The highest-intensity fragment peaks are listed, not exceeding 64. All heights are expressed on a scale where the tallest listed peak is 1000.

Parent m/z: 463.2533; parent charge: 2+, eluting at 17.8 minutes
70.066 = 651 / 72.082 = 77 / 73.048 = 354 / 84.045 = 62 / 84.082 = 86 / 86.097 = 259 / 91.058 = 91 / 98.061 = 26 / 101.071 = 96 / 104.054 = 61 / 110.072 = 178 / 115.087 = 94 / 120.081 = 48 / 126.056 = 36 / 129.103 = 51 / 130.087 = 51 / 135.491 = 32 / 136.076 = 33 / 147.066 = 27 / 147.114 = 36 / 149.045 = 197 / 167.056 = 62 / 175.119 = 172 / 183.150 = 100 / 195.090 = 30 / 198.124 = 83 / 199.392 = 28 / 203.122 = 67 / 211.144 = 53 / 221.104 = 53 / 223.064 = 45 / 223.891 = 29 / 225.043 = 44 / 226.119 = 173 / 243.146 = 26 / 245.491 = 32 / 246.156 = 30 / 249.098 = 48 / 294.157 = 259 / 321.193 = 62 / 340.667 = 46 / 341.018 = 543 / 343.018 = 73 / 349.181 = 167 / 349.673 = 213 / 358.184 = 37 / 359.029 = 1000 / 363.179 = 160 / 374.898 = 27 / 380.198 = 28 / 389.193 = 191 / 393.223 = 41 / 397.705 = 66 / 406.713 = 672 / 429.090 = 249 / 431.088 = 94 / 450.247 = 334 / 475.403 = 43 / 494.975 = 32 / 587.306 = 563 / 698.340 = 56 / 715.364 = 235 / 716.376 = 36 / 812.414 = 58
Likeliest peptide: LPQHGFAR, probability 99%
Modified residues: none; Monoisotopic mass: 924.4930 Da; Precursor mass error: -1.0 ppm; Matched intensity: 52%; Protein: Glucose-6-phosphate 1-epimerase (FUG_LOCUS289714, A0A2H3FUK2); Location: 100-107; Organism: Gibberella zeae; Residues whose order the peaks leave open: none
Marked peaks: {"406.713": "y7 2+", "70.066": "imm. P", "587.306": "y5", "450.247": "y4", "86.097": "imm. L/I", "294.157": "y5 2+", "715.364": "y6", "349.673": "y6-NH3 2+", "110.072": "imm. H", "226.119": "PQ internal", "175.119": "y1", "363.179": "PQH internal", "183.150": "a2", "101.071": "imm. Q", "198.124": "PQ-CO internal", "84.045": "imm. Q-NH3", "321.193": "b3-H2O", "812.414": "y7", "698.340": "y6-NH3", "211.144": "b2", "120.081": "imm. F", "393.223": "y3", "358.184": "y6 2+", "195.090": "HG internal", "246.156": "y2"}

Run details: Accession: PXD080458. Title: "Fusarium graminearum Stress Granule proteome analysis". The sample was taken from Fusarium graminearum. The study characterises heat shock-induced stress granule-like structures in the wheat pathogen Fusarium graminearum, using purification followed by RNA-seq and proteomics. Proteins in the stress granule-enriched fraction were compared with whole-cell lysate under heat shock to find putative stress granule components, such as the mRNA export factor FgYra1. Conditions of this sample: extract: stress granule-enriched fraction. Digestion was done with trypsin. Mass spectrometer: Q Exactive.